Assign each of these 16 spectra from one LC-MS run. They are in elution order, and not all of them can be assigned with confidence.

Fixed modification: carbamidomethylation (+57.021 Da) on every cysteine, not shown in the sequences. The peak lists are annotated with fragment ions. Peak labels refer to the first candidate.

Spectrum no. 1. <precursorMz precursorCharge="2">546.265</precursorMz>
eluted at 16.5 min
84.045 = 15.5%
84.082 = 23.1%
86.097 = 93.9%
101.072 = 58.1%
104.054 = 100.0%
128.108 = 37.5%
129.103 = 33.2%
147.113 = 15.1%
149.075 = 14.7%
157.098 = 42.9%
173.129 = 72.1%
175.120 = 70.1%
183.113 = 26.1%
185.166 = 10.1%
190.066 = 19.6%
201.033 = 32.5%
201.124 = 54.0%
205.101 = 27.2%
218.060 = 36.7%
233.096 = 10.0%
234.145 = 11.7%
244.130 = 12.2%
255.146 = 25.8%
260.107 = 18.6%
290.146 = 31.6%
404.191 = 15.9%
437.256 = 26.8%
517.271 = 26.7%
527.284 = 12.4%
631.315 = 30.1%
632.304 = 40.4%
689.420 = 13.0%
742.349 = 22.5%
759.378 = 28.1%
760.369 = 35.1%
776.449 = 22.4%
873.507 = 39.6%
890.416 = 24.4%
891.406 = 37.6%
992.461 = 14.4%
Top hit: no confident match
Neutral mass: 1090.515 Da

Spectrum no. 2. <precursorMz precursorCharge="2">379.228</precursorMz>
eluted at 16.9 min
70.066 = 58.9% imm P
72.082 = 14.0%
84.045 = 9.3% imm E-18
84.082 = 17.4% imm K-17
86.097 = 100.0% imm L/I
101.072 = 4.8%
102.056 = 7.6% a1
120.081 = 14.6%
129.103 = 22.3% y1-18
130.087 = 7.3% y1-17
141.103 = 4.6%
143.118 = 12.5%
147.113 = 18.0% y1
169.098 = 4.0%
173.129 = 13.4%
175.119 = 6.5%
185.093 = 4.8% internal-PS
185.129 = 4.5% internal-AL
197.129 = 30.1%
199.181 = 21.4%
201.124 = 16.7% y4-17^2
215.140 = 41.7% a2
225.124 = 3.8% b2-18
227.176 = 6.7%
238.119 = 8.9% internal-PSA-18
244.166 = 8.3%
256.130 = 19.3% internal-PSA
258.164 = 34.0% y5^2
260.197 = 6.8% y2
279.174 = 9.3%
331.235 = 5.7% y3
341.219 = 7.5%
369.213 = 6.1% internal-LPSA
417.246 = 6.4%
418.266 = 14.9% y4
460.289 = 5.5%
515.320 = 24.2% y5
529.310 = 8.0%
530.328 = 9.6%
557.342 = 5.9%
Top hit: ELPSALK
Match probability: 0.90
Formula: C34H60N8O11; Matched intensity: 69%; Cleavages seen: 5 of 6; Neutral mass: 756.441 Da

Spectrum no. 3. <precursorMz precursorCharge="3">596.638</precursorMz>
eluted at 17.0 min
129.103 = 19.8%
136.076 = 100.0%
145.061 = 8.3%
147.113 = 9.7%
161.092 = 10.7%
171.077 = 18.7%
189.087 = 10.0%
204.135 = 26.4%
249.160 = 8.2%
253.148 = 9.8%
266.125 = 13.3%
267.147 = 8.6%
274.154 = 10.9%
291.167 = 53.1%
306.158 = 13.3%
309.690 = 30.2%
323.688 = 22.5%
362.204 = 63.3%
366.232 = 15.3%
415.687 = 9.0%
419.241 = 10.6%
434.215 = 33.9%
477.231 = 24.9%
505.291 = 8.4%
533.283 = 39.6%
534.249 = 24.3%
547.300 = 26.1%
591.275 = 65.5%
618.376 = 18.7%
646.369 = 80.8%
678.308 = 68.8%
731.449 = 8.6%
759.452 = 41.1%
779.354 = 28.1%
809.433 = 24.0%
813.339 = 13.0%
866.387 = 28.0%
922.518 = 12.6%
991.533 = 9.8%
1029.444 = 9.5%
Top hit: unknown
Neutral mass: 1786.892 Da

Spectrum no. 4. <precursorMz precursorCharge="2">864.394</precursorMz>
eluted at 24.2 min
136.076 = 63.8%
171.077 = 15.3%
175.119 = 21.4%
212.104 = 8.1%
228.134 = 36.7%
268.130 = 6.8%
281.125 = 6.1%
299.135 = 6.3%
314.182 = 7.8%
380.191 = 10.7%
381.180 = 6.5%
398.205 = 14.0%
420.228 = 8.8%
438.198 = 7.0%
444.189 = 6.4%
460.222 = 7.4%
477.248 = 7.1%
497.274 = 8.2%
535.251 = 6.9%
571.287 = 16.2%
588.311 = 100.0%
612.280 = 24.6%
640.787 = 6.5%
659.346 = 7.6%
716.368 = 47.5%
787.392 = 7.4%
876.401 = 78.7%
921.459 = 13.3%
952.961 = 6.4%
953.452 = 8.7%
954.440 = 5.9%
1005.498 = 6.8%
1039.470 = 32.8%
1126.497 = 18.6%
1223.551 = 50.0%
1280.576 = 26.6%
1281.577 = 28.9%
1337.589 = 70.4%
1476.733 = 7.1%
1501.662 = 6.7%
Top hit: none found
Neutral mass: 1726.773 Da

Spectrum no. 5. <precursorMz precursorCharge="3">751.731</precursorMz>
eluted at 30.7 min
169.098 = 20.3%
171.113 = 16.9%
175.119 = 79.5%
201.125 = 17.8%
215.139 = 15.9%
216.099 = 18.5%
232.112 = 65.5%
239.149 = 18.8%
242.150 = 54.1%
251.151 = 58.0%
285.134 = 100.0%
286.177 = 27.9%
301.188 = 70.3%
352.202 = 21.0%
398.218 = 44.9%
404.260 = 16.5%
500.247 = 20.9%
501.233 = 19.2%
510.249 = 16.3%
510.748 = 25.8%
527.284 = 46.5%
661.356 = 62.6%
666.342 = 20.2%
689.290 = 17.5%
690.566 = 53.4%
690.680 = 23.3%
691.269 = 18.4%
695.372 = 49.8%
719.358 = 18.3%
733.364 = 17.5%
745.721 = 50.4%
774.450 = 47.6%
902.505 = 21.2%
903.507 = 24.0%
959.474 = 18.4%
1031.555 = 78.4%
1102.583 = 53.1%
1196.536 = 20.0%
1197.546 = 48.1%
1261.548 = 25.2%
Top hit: unidentified
Neutral mass: 2252.171 Da

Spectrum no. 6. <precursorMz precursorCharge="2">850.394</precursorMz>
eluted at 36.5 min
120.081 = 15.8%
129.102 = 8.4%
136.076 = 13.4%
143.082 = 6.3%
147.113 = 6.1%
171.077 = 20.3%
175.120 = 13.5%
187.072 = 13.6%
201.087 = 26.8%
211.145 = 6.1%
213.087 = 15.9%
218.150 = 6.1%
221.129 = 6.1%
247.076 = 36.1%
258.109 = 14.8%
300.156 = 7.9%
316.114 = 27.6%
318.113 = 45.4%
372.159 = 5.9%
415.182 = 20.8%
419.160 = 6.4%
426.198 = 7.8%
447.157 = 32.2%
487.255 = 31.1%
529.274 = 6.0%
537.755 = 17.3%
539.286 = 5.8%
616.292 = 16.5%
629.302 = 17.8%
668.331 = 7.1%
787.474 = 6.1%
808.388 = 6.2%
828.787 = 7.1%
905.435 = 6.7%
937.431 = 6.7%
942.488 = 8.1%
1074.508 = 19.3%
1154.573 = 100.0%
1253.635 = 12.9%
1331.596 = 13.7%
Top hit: not identified
Neutral mass: 1698.773 Da

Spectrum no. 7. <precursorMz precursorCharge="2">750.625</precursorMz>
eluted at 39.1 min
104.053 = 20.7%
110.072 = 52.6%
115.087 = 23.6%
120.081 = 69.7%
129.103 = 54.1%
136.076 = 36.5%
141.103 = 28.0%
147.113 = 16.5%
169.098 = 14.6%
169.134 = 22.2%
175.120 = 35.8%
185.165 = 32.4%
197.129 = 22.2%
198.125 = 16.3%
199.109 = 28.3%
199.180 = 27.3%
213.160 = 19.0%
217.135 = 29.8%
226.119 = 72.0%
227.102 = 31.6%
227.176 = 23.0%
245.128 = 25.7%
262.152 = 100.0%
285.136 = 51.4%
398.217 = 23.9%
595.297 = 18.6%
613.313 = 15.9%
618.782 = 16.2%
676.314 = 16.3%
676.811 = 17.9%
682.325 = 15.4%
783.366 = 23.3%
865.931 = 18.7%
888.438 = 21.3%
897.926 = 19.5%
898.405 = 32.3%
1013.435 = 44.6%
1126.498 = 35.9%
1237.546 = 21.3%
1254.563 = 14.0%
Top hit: no peptide assigned
Neutral mass: 1499.235 Da

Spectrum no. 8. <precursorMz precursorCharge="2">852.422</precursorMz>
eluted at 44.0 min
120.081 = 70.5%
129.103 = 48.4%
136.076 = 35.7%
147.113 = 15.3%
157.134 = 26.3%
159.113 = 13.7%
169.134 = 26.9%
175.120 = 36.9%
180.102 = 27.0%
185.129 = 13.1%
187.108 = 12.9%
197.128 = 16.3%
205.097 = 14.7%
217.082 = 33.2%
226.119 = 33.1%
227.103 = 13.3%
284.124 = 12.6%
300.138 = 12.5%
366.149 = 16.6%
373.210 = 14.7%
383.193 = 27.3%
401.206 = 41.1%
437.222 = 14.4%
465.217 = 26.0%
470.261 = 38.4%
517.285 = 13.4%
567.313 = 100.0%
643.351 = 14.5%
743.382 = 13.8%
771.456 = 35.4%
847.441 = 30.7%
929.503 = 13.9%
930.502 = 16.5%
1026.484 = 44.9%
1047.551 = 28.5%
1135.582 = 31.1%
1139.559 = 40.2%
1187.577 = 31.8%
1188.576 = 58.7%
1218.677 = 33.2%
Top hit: no reliable match
Neutral mass: 1702.829 Da

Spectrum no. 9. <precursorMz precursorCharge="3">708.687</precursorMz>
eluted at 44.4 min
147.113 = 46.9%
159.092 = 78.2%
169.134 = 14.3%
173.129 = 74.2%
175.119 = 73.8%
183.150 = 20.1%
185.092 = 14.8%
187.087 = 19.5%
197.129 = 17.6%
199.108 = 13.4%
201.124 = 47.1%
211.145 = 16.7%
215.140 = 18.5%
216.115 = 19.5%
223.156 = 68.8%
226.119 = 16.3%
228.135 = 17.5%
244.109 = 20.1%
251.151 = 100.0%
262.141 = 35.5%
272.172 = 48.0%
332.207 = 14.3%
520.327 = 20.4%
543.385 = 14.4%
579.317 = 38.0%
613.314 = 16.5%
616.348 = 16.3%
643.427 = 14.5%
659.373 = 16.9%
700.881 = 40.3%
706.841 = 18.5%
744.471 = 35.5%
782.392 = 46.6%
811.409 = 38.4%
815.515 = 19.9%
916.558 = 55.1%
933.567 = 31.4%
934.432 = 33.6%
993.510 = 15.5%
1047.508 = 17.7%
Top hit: not identified
Neutral mass: 2123.039 Da
Some peaks fit a peptide that may have been co-isolated: HLVGLWTADNTTATNLLKR, 3+, precursor 708.73. Ions: y1 175.12, b2 251.15, b5 520.33, y5 643.43, y6 744.47, y7 815.52, y8 916.56, b9 993.51

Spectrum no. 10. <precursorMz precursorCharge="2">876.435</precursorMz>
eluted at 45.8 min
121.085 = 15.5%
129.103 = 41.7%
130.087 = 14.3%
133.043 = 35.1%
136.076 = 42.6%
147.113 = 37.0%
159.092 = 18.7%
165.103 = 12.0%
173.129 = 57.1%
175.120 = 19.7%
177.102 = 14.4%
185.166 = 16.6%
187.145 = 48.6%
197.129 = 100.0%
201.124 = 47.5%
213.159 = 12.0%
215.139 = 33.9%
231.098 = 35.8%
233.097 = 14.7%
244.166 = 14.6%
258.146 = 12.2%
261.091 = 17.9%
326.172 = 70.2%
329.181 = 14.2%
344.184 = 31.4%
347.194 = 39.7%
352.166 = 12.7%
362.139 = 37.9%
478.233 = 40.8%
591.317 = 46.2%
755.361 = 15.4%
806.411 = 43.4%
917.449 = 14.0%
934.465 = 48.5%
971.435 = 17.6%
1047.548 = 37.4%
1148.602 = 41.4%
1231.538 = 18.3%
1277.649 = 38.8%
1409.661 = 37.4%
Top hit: no confident match
Neutral mass: 1750.855 Da

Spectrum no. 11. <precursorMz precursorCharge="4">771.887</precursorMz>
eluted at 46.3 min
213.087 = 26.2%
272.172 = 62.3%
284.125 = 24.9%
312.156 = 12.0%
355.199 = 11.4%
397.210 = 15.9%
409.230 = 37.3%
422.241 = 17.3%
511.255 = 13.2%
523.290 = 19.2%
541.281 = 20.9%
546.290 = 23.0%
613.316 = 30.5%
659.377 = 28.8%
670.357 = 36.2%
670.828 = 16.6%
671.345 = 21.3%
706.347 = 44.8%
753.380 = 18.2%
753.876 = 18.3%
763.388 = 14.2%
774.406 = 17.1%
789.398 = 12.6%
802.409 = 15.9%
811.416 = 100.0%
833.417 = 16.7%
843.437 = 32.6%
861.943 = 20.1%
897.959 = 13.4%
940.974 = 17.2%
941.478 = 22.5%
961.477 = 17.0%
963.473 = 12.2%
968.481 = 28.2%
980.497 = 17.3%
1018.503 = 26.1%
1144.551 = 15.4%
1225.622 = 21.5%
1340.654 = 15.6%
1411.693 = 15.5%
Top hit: no reliable match
Neutral mass: 3083.519 Da

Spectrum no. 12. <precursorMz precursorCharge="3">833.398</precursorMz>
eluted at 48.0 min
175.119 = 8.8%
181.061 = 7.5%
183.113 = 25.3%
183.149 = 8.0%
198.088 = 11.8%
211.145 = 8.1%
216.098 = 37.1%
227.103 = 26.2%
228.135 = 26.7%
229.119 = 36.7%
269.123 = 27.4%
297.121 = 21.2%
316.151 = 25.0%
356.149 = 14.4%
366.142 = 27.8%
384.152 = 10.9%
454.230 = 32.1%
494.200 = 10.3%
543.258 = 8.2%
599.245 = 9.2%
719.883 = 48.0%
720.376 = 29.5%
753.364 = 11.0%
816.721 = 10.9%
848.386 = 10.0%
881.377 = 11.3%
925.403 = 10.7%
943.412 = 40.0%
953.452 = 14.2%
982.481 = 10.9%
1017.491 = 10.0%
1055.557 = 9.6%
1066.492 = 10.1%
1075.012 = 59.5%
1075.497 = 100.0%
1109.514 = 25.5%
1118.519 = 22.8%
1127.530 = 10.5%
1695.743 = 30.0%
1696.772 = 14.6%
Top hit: not identified
Neutral mass: 2497.172 Da

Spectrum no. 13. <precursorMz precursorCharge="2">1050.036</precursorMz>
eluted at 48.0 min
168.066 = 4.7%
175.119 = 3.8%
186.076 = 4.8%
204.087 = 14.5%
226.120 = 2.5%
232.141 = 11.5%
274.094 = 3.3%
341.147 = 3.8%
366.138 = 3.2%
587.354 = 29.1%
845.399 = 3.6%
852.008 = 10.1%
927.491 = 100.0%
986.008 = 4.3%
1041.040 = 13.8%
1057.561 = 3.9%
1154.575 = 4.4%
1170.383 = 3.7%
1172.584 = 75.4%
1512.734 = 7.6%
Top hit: not identified
Neutral mass: 2098.057 Da

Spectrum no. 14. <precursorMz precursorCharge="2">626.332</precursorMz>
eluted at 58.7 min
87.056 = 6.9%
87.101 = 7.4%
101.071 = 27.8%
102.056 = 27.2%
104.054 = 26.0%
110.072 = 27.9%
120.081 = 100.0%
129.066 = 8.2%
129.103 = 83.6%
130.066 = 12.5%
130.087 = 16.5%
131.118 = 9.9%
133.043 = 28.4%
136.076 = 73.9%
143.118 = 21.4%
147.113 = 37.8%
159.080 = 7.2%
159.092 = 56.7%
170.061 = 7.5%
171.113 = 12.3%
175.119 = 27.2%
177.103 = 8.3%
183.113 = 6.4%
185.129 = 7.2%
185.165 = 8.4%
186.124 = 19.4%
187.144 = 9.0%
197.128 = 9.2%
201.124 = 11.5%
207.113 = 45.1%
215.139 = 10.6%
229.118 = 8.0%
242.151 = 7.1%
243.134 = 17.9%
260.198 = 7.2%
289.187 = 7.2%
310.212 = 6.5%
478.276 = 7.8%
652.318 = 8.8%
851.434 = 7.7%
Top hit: not identified
Neutral mass: 1250.649 Da

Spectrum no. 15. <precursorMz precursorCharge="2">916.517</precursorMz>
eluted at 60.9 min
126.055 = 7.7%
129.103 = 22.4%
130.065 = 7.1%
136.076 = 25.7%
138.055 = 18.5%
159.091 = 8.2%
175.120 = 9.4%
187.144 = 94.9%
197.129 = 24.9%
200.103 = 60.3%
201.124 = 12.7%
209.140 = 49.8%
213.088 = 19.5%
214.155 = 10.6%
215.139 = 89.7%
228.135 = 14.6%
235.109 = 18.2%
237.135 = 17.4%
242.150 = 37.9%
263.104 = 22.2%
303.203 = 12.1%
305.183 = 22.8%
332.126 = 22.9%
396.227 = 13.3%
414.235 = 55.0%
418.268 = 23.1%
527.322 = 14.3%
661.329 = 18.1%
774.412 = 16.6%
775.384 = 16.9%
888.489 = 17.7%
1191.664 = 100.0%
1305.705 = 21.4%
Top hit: not identified
Neutral mass: 1831.019 Da

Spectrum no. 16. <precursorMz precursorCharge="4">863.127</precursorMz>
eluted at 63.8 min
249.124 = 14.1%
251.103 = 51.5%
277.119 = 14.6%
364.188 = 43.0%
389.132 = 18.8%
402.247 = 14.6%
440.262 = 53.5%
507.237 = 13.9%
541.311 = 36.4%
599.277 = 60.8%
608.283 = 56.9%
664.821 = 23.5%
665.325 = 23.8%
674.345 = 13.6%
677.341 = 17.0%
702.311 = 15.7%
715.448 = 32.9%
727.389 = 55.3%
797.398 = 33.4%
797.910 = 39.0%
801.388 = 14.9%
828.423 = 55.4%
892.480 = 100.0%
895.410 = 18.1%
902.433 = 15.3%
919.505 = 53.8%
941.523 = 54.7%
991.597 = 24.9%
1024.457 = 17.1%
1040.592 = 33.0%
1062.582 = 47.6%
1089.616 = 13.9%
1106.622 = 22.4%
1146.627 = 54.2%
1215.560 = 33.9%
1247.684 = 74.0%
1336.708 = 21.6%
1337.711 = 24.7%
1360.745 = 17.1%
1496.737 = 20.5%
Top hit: unassigned
Neutral mass: 3448.479 Da

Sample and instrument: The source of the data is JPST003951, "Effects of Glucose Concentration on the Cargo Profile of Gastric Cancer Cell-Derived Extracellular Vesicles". The specimen is from Mus musculus. Conditions of this sample: strain: GAN-KP gastric cancer cells; material: extracellular vesicles from conditioned medium. Protease for the digest: trypsin. Tandem mass spectra were obtained on Q Exactive.